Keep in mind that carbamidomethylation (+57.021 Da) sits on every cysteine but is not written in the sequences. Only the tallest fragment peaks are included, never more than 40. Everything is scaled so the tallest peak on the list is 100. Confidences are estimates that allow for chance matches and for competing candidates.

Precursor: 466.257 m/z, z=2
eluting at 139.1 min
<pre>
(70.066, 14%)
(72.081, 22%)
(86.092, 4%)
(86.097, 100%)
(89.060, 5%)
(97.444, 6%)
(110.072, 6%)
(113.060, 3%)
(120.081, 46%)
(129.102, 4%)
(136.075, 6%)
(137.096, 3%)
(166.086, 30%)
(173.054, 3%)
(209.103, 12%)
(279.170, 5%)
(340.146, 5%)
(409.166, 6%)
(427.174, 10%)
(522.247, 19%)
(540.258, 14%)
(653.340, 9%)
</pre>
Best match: AHMSIILF (confidence 0.99)
Mods: none | Elemental formula: C44H70N10O10S | Matched intensity: 79% | Cleavages seen: 6 of 7 | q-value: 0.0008 | Measured neutral mass: 930.499 Da | Order not shown by the fragments: A1-H2
Peak annotations: imm(L/I) 86.10, imm(H) 110.07, imm(F) 120.08, y1 166.09, b2 209.10, y2 279.17, b3 340.15, b4-H2O 409.17, b4 427.17, b5-H2O 522.25, b5 540.26, b6 653.34

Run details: The proteins had been digested by trypsin. Analysis was carried out on Q Exactive Plus.